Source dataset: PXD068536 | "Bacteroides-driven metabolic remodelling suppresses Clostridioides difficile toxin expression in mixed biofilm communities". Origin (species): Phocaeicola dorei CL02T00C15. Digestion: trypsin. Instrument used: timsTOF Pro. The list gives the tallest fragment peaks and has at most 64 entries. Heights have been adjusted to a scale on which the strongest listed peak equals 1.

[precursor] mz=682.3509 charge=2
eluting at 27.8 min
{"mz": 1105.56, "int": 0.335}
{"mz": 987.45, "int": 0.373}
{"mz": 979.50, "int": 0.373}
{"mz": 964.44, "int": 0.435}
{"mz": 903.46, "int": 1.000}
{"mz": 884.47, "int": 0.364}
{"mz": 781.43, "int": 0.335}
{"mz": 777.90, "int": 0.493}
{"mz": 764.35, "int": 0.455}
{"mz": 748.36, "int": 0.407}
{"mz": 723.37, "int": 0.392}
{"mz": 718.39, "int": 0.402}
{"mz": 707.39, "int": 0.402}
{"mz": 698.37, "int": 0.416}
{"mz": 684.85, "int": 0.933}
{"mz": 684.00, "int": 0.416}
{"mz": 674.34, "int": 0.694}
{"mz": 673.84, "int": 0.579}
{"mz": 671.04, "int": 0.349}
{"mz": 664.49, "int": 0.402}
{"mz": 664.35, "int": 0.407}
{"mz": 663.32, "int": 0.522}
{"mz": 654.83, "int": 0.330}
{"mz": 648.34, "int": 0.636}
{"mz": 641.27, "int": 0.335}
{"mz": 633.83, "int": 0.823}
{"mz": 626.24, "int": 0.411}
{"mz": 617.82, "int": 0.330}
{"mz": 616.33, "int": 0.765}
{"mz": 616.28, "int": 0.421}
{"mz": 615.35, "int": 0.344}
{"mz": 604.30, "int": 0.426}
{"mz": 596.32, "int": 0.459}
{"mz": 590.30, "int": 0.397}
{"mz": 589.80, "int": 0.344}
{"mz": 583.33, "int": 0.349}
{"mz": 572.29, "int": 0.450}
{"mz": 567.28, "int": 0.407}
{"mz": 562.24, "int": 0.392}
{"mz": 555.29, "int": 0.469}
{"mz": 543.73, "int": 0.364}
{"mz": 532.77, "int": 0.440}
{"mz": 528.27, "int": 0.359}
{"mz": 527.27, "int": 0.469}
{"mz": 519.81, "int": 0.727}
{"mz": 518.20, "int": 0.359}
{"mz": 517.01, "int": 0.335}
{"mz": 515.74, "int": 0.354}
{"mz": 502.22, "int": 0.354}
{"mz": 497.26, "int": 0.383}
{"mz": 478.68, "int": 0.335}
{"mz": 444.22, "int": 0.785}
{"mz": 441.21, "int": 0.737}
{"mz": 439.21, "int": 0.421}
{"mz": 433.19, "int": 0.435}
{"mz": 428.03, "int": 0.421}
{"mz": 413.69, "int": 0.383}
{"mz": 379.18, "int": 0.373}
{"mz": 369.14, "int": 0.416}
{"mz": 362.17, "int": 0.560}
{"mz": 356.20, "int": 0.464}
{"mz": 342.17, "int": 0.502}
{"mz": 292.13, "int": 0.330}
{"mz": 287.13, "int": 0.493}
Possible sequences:
1. YPTVSAEQGVQGK (confidence 0.85)
2. something unlisted (confidence 0.15)
Calculated monoisotopic mass: 1362.6779 Da
Precursor error: +6.8 ppm
Explained intensity: 14%
Bonds covered: 3 of 12
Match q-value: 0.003
Order not fixed by the main ion series: Y1-T3, S5-E7, Q8-K13
Labelled peaks: y6 = 616.33; y9 = 903.46; b3 = 362.17; b7 = 748.36; prec-NH3++ = 673.84; prec-NH3++ iso1 = 674.34